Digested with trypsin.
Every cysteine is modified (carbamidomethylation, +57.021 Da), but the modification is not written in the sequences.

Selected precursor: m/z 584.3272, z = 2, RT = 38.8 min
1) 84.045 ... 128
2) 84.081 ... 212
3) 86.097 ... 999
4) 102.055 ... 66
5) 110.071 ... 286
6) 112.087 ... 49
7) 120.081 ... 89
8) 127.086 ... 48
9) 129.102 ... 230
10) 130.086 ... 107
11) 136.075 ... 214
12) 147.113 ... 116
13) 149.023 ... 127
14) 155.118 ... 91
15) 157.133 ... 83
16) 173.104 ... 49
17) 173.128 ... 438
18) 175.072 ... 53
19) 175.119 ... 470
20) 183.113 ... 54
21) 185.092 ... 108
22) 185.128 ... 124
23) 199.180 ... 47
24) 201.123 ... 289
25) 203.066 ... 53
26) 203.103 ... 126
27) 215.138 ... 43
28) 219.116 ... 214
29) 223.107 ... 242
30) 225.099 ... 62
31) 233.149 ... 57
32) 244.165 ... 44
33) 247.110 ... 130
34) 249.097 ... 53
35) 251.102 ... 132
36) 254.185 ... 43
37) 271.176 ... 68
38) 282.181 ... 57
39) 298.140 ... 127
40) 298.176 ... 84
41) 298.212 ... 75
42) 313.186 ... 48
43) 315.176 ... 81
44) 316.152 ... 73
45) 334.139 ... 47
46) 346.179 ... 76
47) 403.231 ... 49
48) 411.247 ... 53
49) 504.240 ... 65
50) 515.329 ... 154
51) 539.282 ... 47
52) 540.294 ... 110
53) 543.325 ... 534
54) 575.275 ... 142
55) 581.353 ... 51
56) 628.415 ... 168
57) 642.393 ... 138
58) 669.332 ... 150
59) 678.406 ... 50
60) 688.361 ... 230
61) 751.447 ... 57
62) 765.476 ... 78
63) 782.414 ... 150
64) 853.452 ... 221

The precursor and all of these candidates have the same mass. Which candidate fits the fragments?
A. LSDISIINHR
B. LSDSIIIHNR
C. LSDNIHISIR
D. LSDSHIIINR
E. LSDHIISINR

D

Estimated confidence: high
Assignments:
86.097: imm. L/I
110.071: imm. H
112.087: imm. R-NH3
173.128: a2
175.119: y1
183.113: b2-H2O
201.123: b2
298.140: b3-H2O
316.152: b3
515.329: y4
628.415: y5
765.476: y6
Probable co-eluting peptide: DSIAIEHVER (2+), giving b2 203.066, y3 403.231, y5 669.332, y6 782.414, y7 853.452